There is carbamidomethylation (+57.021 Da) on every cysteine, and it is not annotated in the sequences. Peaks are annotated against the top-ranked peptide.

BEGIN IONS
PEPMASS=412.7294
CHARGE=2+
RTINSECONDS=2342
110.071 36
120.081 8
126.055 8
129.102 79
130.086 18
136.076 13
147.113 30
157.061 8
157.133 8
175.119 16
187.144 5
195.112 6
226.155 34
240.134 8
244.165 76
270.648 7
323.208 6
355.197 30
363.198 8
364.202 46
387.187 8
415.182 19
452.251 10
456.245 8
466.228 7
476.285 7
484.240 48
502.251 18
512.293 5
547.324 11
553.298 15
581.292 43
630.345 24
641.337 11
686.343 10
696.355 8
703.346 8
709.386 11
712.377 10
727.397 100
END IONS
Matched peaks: 147.113 is y1; 244.165 is y2; 387.187 is b3; 484.240 is b4; 581.292 is b5; 129.102 is y1-H2O; 130.086 is y1-NH3; 226.155 is y2-H2O; 323.208 is y3-H2O; 240.134 is b2-H2O; 466.228 is b4-H2O; 456.245 is a4; 553.298 is a5; 355.197 is KEP internal; 452.251 is KEPP internal
Candidates, best first:
- EKEPPPK (prob. 0.95)
PTMs: none
Elemental formula: C37H61N9O12
Precursor error: +0.3 ppm
Intensity explained: 51%
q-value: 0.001
Protein match: DNA ligase 1 (Lig1, P37913)
Organism: Mus musculus
Neutral mass: 823.444 Da

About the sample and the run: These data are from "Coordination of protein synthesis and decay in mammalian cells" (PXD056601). The sample is from Mus musculus. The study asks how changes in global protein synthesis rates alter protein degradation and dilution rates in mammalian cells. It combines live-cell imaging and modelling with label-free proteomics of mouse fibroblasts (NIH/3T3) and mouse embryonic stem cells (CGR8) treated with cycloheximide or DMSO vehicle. The protein sample was treated with trypsin for digestion. These are HCD spectra acquired on Orbitrap Exploris 480.